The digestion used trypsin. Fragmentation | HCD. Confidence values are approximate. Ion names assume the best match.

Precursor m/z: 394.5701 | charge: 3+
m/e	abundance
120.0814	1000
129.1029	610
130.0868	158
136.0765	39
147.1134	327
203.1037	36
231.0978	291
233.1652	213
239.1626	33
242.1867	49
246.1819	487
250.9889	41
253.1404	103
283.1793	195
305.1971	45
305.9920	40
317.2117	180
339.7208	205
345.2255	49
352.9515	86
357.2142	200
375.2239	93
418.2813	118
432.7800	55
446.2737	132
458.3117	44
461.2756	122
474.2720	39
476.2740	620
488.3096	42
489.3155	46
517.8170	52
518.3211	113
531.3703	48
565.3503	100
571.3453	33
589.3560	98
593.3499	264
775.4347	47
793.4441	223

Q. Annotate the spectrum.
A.
147.1134	y1
246.1819	y2
375.2239	y3
476.2740	y4
589.3560	y5
793.4441	y7
461.2756	y8²⁺
517.8170	y9²⁺
446.2737	b4
593.3499	b5
129.1029	y1-H2O
130.0868	y1-NH3
357.2142	y3-H2O
571.3453	y5-H2O
775.4347	y7-H2O
233.1652	a2
418.2813	a4
565.3503	a5
203.1037	internal TE-CO
231.0978	internal TE
242.1867	internal LK
120.0814	immonium F

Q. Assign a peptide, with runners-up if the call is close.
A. {"FLKGFLTEVK": "99%"}

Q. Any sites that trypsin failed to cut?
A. Number missed: 1, directly after K3.

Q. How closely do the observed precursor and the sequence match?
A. A theoretical m/z of 394.5691 puts the error at +2.4 ppm.

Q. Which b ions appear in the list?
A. b4 and b5.